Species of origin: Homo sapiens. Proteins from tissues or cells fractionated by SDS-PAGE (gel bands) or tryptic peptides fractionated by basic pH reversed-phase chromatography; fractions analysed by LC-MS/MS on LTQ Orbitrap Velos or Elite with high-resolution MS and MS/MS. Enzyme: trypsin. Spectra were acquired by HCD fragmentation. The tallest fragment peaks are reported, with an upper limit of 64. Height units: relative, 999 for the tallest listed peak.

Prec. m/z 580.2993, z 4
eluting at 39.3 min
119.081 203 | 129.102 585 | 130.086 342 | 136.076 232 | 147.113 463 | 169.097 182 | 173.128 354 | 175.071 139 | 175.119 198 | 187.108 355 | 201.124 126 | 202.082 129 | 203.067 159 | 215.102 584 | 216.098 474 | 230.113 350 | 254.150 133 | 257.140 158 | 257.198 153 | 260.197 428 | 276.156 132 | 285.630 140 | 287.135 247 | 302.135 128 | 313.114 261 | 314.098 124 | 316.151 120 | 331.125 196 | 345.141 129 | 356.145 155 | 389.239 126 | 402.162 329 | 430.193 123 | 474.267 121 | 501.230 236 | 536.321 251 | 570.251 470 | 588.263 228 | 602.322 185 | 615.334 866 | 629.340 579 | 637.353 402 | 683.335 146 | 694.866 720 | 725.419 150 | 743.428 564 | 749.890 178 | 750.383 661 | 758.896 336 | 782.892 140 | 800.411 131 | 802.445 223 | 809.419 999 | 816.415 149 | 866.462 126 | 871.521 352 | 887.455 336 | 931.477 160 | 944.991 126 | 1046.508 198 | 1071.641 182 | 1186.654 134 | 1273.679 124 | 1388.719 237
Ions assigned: 147.113 -> y1+ | 260.197 -> y2+ | 389.239 -> y3+ | 615.334 -> y5+ | 743.428 -> y6+ | 871.521 -> y7+ | 1071.641 -> y9+ | 536.321 -> y9++ | 637.353 -> y11++ | 1388.719 -> y12+ | 694.866 -> y12++ | 758.896 -> y13++ | 809.419 -> y14++ | 944.991 -> y17++ | 215.102 -> b2+ | 302.135 -> b3+ | 430.193 -> b4+ | 501.230 -> b5+ | 588.263 -> b6+ | 129.102 -> y1-H2O+ | 130.086 -> y1-NH3+ | 725.419 -> y6-H2O+ | 749.890 -> y13-H2O++ | 750.383 -> y13-NH3++ | 800.411 -> y14-H2O++ | 570.251 -> b6-H2O+ | 683.335 -> b7-H2O+ | 187.108 -> a2+ | 173.128 -> int SI-CO | 175.071 -> int DS-CO | 201.124 -> int SI | 203.067 -> int DS | 216.098 -> int SQ | 230.113 -> int TQ | 257.198 -> int KK | 287.135 -> int SQA | 313.114 -> int DSQ-H2O | 316.151 -> int DSI | 331.125 -> int DSQ | 345.141 -> int TQD | 356.145 -> int PEE | 402.162 -> int DSQA
Putative peptide: VDSQASITQDSDSIKKPEEIK
Estimated probability: 99%
Mods: none | Molecular formula: C97H164N26O39 | Calculated mass: 2317.1649 Da | Mass error: +1.4 ppm | Matched intensity: 77% | Backbone bonds with an ion: 16 of 20 | Organism: Homo sapiens